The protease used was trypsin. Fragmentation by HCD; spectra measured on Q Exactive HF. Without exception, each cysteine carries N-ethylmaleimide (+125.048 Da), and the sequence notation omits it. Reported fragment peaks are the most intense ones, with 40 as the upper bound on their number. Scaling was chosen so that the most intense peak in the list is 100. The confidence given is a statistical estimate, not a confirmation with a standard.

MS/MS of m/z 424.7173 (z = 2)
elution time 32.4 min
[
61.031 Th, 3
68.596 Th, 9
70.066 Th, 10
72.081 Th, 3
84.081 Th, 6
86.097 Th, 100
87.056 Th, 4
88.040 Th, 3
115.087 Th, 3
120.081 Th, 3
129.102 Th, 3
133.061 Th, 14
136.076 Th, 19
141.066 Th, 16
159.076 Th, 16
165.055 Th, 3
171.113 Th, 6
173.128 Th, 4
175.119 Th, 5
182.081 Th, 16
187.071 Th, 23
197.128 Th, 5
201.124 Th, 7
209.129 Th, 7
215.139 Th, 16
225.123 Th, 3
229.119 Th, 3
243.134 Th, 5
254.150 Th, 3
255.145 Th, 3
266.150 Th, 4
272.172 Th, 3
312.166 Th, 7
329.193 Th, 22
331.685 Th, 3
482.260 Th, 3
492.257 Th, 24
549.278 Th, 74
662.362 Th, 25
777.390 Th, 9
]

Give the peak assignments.
imm L/I (86.10), y5 (549.28), y6 (662.36), y4 (492.26), b2 (187.07), y3 (329.19), imm Y (136.08), a2 (159.08), imm P (70.07), y7 (777.39), internal-DL-CO (201.12), y3-NH3 (312.17), internal-LG (171.11), y1 (175.12), y2-NH3 (255.15), y2 (272.17), imm D (88.04), internal-DL (229.12), y6 2+ (331.69)

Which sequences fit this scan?
- ADLGYGPR (99%)

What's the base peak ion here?
m/z 86.097, ion imm L/I, the immonium ion of leucine or isoleucine.

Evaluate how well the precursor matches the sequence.
m/z calculated: 424.7167. Resulting error: +1.4 ppm.